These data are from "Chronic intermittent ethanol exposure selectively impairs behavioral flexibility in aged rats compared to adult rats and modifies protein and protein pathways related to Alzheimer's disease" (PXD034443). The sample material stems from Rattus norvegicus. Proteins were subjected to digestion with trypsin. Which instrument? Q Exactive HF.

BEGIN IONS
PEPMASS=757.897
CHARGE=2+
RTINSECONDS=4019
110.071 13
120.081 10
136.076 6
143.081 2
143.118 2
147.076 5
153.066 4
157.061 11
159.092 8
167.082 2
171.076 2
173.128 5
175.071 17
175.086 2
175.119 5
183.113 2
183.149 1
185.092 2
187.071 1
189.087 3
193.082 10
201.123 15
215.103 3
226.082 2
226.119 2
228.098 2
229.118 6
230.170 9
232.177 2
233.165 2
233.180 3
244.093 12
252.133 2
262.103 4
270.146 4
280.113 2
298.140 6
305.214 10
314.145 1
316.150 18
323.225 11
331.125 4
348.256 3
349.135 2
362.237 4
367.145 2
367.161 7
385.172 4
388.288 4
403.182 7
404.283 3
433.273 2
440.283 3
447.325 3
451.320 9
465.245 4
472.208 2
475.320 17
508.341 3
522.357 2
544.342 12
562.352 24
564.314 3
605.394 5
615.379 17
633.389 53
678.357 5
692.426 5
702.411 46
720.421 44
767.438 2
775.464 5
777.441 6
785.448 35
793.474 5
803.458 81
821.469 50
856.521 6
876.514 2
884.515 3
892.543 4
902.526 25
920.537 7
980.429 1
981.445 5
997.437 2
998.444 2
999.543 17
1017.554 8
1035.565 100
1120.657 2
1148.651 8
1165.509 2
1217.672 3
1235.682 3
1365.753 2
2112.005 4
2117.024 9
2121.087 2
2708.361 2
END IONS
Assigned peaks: 1035.565: b8 | 803.458: b6-H2O | 633.389: b4 | 821.469: b6 | 702.411: b5-H2O | 720.421: b5 | 902.526: b7-H2O | 562.352: b3 | 316.150: int TVD | 175.071: y2-H2O | 615.379: b4-H2O | 475.320: b2 | 201.123: int LS | 544.342: b3-H2O | 193.082: y2 | 305.214: intact tag | 1148.651: b9 | 1017.554: b8-H2O | 920.537: b7 | 403.182: int STVD | 298.140: int TVD-H2O | 229.118: int DL | 173.128: int LS-CO | 692.426: a5 | 605.394: a4 | 793.474: a6 | 362.237: b1 | 892.543: a7 | 262.103: y3-H2O | 215.103: int VD | 1217.672: b10-H2O | 1235.682: b10 | 189.087: int ST | 447.325: a2 | 171.076: int ST-H2O | 183.113: int LS-H2O | 349.135: y4-H2O | 280.113: y3 | 1120.657: a9 | 367.145: y4
Proposed sequence: [TMTpro]-GLSASTVDLSSSS (almost certain, 99%)
PTMs: a TMTpro tag on the N-terminus
Molecular formula: C56[13C]7H108N14[15N]2O26
Explained intensity: 69%
Bonds covered: 11 of 12
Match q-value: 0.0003
Species: Rattus norvegicus
Precursor neutral mass: 1513.779 Da
Order not shown by the fragments: none